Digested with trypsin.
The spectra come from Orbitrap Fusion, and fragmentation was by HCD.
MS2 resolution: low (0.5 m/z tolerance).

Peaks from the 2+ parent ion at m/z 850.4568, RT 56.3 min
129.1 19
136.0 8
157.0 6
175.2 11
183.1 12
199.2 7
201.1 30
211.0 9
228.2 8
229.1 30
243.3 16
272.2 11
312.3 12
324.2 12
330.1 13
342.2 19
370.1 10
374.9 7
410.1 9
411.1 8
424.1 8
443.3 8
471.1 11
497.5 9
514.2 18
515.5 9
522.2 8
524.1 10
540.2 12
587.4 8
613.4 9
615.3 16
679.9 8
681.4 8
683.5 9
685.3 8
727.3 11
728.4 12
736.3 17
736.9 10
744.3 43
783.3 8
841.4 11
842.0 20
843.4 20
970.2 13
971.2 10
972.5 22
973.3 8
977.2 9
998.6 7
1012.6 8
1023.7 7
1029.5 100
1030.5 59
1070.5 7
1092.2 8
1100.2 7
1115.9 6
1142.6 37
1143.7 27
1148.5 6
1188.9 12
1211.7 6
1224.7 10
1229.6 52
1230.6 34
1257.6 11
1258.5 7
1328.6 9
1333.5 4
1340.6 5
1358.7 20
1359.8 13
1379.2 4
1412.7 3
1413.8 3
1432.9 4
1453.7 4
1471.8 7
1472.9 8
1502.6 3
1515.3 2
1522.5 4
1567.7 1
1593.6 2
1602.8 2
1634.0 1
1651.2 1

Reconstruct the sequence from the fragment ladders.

Precursor m/z 850.4568, charge 2+, neutral mass 1698.899 Da.

The y-ion series, read from the C-terminus, with a start of 19.018 (water plus a proton):
y1 175.2: +156.2 = R
y2 272.2: +97.0 = P
y4 514.2: +242.0 = possibly E + L/I, or K/Q + N
y5 613.4: +99.2 = V
y6 744.3: +130.9 = M
y7 843.4: +99.1 = V
y8 972.5: +129.1 = E
y9 1029.5: +57.0 = G
y10 1142.6: +113.1 = L/I
y11 1229.6: +87.0 = S
y12 1358.7: +129.1 = E
y13 1471.8: +113.1 = L/I
From the final y ion to the full peptide (MH+): 228.1 = possibly D + L/I, or E + V, or M + P, or N + N

Take a proton (1.007) as the start and read the b series from the N-terminus:
b2 229.1: +228.1 = possibly D + L/I, or E + V, or M + P, or N + N
b3 342.2: +113.1 = L/I
b4 471.1: +128.9 = E
b(n) 728.4: +257.3 = possibly A + W, or E + K/Q, or R + T

These singly charged ions give only part of the sequence: <gap 228.1>LESLGEVMV<gap 242.0>PR. Leu and Ile weigh the same, so both are written L.

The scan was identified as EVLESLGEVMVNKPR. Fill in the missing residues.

EV weighs 228.111, for the gap of 228.1.
NK weighs 242.138, for the gap of 242.0.
Peptide mass: 1698.897 Da (calculated).

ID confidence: 99%
Marked peaks:
157.0  y1-H2O+
175.2  y1+
201.1  a2+
211.0  b2-H2O+
229.1  b2+
272.2  y2+
324.2  b3-H2O+
342.2  b3+
443.3  a4+
471.1  b4+
514.2  y4+
515.5  y9++
540.2  b5-H2O+
613.4  y5+
615.3  y11++
679.9  y12++
727.3  y6-NH3+ or y13-H2O++
728.4  b7+
736.3  y13++
744.3  y6+
841.4  precursor-H2O++
843.4  y7+
972.5  y8+
973.3  y8+ iso1
1012.6  y9-NH3+
1029.5  y9+
1030.5  y9+ iso1
1142.6  y10+
1143.7  y10+ iso1
1211.7  y11-H2O+
1229.6  y11+
1230.6  y11+ iso1
1340.6  y12-H2O+
1358.7  y12+
1359.8  y12+ iso1
1453.7  y13-H2O+
1471.8  y13+
1472.9  y13+ iso1